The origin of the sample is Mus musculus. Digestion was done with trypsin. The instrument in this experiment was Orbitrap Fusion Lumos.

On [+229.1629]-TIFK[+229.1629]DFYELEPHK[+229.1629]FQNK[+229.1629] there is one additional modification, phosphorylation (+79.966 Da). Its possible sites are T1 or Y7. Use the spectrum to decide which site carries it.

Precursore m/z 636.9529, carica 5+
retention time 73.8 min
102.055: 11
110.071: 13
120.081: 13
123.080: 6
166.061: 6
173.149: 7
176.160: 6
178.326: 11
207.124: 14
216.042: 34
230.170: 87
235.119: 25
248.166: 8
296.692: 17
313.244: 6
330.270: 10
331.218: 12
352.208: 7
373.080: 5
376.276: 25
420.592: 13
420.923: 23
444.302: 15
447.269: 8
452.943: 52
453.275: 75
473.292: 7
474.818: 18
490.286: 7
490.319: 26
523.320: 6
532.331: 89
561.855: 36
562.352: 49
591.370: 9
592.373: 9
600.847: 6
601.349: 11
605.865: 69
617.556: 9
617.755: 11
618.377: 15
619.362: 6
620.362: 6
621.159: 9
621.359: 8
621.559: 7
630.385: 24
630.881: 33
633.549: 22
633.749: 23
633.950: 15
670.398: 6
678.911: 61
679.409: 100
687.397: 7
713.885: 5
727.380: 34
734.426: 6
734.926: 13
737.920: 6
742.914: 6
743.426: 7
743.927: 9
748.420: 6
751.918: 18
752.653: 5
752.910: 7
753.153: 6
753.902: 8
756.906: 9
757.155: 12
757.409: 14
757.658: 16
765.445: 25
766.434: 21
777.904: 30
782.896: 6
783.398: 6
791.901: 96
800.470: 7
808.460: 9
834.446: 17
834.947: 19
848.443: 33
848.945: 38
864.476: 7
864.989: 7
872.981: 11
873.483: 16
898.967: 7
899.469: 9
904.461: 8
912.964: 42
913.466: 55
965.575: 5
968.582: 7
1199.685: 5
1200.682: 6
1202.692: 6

Take b4(2+) at 474.818, b5(2+) at 532.331 and b6(2+) at 605.865: this evidence fits Y7 and not T1. The peptide is [+229.1629]-TIFK[+229.1629]DFY[+79.9663]ELEPHK[+229.1629]FQNK[+229.1629]; the site is Y7.

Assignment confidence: very strong
Peaks accounted for:
immonium E 102.055
immonium H 110.071
immonium F 120.081
int(PH-CO) 207.124
immonium Y(ph) 216.042
whole tag 230.170
int(PH) 235.119
b1 331.218
int(Y[+79.9663]E) 373.080
y1 376.276
y6(3+) 420.592
b2 444.302
y7(3+) 452.943
y7(3+) 13C 453.275
y2-NH3 473.292
b4(2+) 474.818
y2 490.319
b5(2+) 532.331
y5(2+) 561.855
y5(2+) 13C 562.352
b3 591.370
int(PHK[+229.1629]) 592.373
y3-NH3 601.349
b6(2+) 605.865
y3 618.377
int(FK[+229.1629]D) 620.362
y6(2+) 630.385
y6(2+) 13C 630.881
parent-NH3(5+) 633.549
parent-NH3(5+) 13C 633.749
parent-NH3(5+) 13C2 633.950
y7-NH3(2+) 670.398
y7(2+) 678.911
y7(2+) 13C 679.409
b7(2+) 727.380
y8-H2O(2+) 734.426
y8-NH3(2+) 734.926
y8(2+) 743.426
y8(2+) 13C 743.927
y4-NH3 748.420
y4 765.445
b8-H2O(2+) 782.896
b8-H2O(2+) 13C 783.398
b8(2+) 791.901
b9(2+) 848.443
b9(2+) 13C 848.945
b10(2+) 912.964
b10(2+) 13C 913.466